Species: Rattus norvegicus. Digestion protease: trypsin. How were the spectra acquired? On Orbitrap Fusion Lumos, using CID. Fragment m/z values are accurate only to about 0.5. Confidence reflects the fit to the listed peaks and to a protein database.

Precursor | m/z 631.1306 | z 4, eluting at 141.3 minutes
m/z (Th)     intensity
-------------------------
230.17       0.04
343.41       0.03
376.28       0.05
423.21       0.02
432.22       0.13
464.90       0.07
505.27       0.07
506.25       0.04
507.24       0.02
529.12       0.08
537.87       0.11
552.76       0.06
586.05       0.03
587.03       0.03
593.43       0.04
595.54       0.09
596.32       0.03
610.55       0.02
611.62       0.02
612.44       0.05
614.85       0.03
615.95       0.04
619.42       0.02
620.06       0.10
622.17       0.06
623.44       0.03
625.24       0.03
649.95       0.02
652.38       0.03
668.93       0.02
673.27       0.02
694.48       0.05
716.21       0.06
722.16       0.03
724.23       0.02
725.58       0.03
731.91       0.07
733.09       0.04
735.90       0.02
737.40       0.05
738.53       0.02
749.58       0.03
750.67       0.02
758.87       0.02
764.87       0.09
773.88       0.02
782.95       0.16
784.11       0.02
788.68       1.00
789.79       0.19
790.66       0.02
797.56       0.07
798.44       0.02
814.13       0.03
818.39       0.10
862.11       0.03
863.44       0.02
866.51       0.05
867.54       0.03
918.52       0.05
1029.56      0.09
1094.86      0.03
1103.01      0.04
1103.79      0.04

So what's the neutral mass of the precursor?
2520.493 Da, obtained as 4 × (m/z − 1.00728).

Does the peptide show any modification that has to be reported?
Yep: a TMT 6/10/11-plex tag on the N-terminus, a TMT 6/10/11-plex tag on K2, a TMT 6/10/11-plex tag on K8 and a TMT 6/10/11-plex tag on K13.

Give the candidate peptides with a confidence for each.
[+229.1629]-VK[+229.1629]LEEQLK[+229.1629]ETMEK[+229.1629] (prob. 0.99)

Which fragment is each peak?
788.68 (y9-H2O++), 1029.56 (a5), 797.56 (y9++), 505.27 (y2), 866.51 (y5), 376.28 (y1), 612.44 (y6++), 737.40 (y4), 918.52 (y11++), 593.43 (b6++), 862.11 (y10++), 867.54 (y5 M+1), 668.93 (y7++), 738.53 (y4 M+1), 649.95 (b7++)

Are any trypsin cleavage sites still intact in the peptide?
After K2 and K8; 2 in total.

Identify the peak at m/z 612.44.
Ion y6++ is the peak at m/z 612.44: the last 6 residues (KETMEK), charge 2+.